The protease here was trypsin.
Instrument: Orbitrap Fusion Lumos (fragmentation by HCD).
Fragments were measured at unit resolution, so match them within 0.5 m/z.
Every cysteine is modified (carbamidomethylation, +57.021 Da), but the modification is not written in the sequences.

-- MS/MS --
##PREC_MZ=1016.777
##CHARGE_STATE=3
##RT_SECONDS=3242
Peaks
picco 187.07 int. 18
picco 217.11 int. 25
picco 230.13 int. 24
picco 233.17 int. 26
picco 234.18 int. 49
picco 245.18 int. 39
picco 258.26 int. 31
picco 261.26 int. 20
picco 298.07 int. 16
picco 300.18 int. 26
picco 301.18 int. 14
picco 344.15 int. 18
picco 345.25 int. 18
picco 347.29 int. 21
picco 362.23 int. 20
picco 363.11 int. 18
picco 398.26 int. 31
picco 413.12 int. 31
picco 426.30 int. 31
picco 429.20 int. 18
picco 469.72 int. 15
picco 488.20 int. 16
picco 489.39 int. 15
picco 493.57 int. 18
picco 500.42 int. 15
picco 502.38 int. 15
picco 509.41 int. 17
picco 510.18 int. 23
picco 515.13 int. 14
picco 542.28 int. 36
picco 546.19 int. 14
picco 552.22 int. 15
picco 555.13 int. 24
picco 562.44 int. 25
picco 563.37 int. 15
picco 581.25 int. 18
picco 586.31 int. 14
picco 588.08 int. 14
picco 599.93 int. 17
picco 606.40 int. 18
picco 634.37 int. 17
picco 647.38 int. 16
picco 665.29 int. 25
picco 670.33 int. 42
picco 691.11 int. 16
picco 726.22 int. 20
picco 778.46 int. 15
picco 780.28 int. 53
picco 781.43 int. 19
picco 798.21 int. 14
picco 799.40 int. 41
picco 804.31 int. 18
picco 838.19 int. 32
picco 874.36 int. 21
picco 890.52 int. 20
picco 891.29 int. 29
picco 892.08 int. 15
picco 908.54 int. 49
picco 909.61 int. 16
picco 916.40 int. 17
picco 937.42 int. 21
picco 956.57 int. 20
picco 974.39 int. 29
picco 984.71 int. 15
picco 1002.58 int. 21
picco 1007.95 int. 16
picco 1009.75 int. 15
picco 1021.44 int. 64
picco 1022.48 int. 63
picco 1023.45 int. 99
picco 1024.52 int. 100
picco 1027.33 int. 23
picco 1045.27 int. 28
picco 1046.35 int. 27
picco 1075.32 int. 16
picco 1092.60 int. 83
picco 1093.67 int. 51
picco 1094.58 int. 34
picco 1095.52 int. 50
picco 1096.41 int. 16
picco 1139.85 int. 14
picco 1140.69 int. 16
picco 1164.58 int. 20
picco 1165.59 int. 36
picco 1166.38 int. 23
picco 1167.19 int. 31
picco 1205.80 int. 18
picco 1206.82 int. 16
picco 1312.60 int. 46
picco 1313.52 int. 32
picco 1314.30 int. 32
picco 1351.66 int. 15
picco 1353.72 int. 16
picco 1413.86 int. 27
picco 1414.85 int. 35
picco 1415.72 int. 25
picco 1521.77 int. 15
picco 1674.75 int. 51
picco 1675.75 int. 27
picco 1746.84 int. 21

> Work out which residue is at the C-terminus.
Lysine, symbol K.

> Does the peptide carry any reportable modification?
No, none to report.

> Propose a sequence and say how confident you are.
  DAIEEDDEGAPCPAEDELALQDNGFLSK (confidence 0.99)

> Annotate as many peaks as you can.
187.07	b2
217.11	y2-17
234.18	y2
300.18	b3
347.29	y3
429.20	b4
647.38	y6-18
665.29	y6
780.28	y7
781.43	y7 iso1
874.36	y16^2
890.52	y8-18
908.54	y8
909.61	y8 iso1
974.39	b9
1002.58	y18^2
1021.44	y9
1027.33	b10-18
1045.27	b10
1092.60	y10
1093.67	y10 iso1
1205.80	y11
1206.82	y11 iso1
1351.66	b25^2
1746.84	y16

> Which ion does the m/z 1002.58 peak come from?
m/z 1002.58 corresponds to y18^2, i.e. the last 18 residues (PCPAEDELALQDNGFLSK), charge 2+.

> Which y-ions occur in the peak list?
y2, y3, y6, y7, y8, y9, y10, y11, y16 and y18.